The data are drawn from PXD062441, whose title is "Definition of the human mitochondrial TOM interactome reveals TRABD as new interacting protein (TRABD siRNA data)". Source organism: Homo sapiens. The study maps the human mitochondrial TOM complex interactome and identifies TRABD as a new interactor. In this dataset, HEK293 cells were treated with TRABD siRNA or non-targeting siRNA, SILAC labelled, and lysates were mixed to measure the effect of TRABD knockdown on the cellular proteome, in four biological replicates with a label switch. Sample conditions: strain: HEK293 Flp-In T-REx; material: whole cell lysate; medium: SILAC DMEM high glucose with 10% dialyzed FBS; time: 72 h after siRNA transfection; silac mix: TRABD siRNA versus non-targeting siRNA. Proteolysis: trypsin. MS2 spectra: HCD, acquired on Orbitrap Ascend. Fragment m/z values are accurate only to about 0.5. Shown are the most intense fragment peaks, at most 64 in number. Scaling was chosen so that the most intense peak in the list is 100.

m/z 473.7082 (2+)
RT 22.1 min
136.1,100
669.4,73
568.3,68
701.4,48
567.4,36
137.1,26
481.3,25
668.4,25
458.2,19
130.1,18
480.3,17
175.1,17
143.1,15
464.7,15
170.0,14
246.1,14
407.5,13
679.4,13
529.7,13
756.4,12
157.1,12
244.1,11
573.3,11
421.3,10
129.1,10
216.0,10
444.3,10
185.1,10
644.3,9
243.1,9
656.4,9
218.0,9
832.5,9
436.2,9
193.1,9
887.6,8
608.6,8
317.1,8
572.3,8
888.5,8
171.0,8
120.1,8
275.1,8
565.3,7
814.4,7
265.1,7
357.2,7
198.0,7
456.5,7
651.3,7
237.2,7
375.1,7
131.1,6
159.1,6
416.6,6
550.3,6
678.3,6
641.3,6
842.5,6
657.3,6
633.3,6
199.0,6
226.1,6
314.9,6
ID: NMGADLC[+57.0215]R[+10.0083]
Confidence: 90%
PTMs: carbamidomethylation on C7 and a heavy SILAC label on R8; Molecular formula: C29[13C]6H61N9[15N]4O13S2; Theoretical neutral mass: 945.4036 Da; Precursor error: -1.8 ppm; Explained intensity: 18%; Cleavages seen: 6 of 7; Protein match: Procollagen-lysine,2-oxoglutarate 5-dioxygenase 1 (PLOD1, Q02809); Protein positions: 363-370; Precursor neutral mass: 945.402 Da; Order not fixed by the main ion series: L6-C7
Peak assignments:
136.1,100 ?
669.4,73 ?
568.3,68 ?
701.4,48 y6
567.4,36 ?
137.1,26 ?
481.3,25 ?
668.4,25 ?
458.2,19 y3
130.1,18 ?
480.3,17 ?
175.1,17 ?
143.1,15 ?
464.7,15 parent-18^2
170.0,14 ?
246.1,14 b2
407.5,13 ?
679.4,13 ?
529.7,13 ?
756.4,12 ?
157.1,12 ?
244.1,11 ?
573.3,11 y4
421.3,10 ?
129.1,10 ?
216.0,10 ?
444.3,10 ?
185.1,10 y1
644.3,9 y5
243.1,9 ?
656.4,9 ?
218.0,9 a2
832.5,9 y7
436.2,9 ?
193.1,9 ?
887.6,8 ?
608.6,8 ?
317.1,8 ?
572.3,8 ?
888.5,8 ?
171.0,8 ?
120.1,8 ?
275.1,8 a3
565.3,7 ?
814.4,7 y7-18
265.1,7 ?
357.2,7 b4-17
198.0,7 ?
456.5,7 ?
651.3,7 ?
237.2,7 ?
375.1,7 ?
131.1,6 ?
159.1,6 ?
416.6,6 ?
550.3,6 ?
678.3,6 ?
641.3,6 ?
842.5,6 ?
657.3,6 ?
633.3,6 ?
199.0,6 ?
226.1,6 ?
314.9,6 ?